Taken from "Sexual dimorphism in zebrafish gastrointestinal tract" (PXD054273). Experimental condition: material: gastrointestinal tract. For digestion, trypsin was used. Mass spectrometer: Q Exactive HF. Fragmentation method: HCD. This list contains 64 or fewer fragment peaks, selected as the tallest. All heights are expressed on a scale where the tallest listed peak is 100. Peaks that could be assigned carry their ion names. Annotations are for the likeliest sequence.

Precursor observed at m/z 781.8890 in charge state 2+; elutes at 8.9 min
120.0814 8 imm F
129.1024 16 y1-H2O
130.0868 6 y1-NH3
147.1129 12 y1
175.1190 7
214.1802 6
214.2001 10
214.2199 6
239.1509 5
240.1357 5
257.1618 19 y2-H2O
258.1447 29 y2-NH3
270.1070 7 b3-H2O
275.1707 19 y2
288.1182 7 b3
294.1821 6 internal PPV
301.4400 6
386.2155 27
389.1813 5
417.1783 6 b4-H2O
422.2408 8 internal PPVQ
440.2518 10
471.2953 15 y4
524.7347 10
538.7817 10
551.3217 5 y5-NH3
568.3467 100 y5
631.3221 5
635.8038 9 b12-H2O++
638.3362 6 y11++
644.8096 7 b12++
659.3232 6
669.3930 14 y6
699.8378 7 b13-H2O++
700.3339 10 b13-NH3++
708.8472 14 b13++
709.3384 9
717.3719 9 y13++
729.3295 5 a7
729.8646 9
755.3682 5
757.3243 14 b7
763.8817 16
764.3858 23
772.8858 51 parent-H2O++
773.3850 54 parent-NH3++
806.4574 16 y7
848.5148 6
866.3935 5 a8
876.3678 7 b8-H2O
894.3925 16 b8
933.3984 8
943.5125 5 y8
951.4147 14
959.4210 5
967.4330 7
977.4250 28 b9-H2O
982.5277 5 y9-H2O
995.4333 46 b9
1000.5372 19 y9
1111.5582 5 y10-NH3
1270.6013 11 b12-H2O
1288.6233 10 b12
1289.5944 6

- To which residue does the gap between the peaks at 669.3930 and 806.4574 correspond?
  The step is 137.0644; histidine (H) has residue mass 137.0589 and matches it.

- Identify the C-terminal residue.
  K, lysine.

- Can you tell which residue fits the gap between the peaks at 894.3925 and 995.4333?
  The step is 101.0408; threonine (T) has residue mass 101.0477 and matches it.

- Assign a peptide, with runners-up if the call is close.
  EGTFQGHHTPPVQK
Probability: 0.99

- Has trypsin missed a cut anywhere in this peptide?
  It has none.

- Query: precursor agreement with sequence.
  The mass error is -0.2 ppm, as the calculated m/z is 781.8891.

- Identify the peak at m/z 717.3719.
  Ion: y13++. m/z: 717.3719. Corresponds to the last 13 residues (GTFQGHHTPPVQK), charge 2+.